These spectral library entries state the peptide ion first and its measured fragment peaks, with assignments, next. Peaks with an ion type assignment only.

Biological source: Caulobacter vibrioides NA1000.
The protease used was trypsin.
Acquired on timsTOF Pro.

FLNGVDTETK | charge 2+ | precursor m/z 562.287
mz[233.165]=17 a2+
mz[248.160]=11 y2+
mz[261.159]=11 b2+
mz[375.200]=4 b3+
mz[377.199]=6 y3+
mz[478.252]=11 y4+
mz[553.283]=2 parent-H2O++
mz[575.260]=4 y5-H2O+
mz[593.275]=35 y5+
mz[692.342]=10 y6+
mz[749.366]=35 y7+
mz[863.406]=100 y8+
mz[959.473]=7 y9-NH3+
mz[1123.565]=6 parent+
Est. probability: 99%